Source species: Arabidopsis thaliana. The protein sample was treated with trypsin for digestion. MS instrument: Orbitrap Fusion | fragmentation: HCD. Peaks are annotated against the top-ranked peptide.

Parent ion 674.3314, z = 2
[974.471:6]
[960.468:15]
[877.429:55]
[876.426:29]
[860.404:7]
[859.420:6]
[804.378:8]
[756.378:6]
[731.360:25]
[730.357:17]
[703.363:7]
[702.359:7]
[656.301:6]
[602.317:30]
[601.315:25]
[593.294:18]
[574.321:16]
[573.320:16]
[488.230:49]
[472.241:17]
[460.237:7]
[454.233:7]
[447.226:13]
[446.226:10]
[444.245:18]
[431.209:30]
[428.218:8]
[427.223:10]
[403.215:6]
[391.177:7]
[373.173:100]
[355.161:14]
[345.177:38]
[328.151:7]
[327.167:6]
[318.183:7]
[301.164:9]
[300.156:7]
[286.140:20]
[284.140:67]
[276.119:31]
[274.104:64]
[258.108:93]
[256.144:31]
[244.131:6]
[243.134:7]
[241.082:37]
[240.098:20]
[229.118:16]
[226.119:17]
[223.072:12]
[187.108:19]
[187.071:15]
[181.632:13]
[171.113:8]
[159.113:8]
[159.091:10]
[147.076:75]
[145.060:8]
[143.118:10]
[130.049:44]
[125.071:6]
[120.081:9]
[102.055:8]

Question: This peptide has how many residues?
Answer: Residue count: 12.

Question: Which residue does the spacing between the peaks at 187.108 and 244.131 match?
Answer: The spacing comes out at 57.023. That corresponds to glycine (G), residue mass 57.021.

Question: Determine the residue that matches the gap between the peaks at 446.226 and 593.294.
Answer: Between the peaks lies a gap of 147.068, matching phenylalanine (F), for which the residue mass is 147.068.

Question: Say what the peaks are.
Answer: 102.055 = immonium E, 120.081 = immonium F, 130.049 = y1-NH3, 147.076 = y1, 159.091 = immonium W, 159.113 = a2, 187.108 = b2, 226.119 = b3-H2O, 244.131 = b3, 258.108 = y2-H2O, 274.104 = internal SGE, 276.119 = y2, 286.140 = internal GEV, 300.156 = internal GIE, 318.183 = internal FGI, 345.177 = a4, 355.161 = b4-H2O, 373.173 = b4, 391.177 = internal WFG, 428.218 = y4-H2O, 431.209 = internal PWF, 444.245 = a5, 446.226 = y4, 447.226 = internal FGIE, 454.233 = b5-H2O, 472.241 = b5, 488.230 = internal PWFG, 593.294 = y5, 601.315 = internal PWFGI, 730.357 = internal PWFGIE, 876.426 = y7

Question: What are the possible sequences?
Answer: VSGEVPWFGIEQ
Confidence: almost certain

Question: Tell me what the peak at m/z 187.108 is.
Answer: The peak at m/z 187.108 is b2: the first 2 residues (VS), charge 1+.

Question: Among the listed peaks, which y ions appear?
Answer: y1, y2, y4, y5 and y7.

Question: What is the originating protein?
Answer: Glutamine synthetase, chloroplastic/mitochondrial (GLN2, Q43127), residues 177 to 188; the same sequence is also encoded elsewhere (other genes: 2).

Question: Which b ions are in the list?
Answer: b2, b3, b4 and b5.